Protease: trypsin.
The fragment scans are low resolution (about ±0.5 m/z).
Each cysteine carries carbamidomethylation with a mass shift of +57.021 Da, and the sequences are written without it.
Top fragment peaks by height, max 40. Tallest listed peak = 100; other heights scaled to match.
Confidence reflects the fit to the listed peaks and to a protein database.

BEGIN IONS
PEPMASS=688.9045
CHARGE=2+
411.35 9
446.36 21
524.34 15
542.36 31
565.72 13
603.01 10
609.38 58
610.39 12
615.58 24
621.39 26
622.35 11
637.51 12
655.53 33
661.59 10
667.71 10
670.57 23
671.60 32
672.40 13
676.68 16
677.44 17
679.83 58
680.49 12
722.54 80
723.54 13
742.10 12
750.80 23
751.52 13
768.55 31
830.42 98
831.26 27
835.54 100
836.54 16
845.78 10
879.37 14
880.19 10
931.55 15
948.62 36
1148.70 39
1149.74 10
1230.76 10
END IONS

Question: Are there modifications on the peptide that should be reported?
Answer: No, none.

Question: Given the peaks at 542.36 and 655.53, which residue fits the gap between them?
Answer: The gap comes to 113.17. The residue that fits is leucine or isoleucine (L/I), residue mass 113.08.

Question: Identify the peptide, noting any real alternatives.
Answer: VESLIILYDLAK [confident]

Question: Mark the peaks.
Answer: 446.36 = y4, 609.38 = y5, 722.54 = y6, 835.54 = y7, 948.62 = y8, 1148.70 = y10, 542.36 = b5, 655.53 = b6, 768.55 = b7, 931.55 = b8, 1230.76 = b11, 411.35 = b4-H2O, 524.34 = b5-H2O, 637.51 = b6-H2O, 679.83 = precursor-H2O²⁺, 610.39 = y5 M+1, 723.54 = y6 M+1, 836.54 = y7 M+1, 1149.74 = y10 M+1

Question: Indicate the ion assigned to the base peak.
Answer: The ion y7 accounts for m/z 835.54: the last 7 residues (ILYDLAK), charge 1+.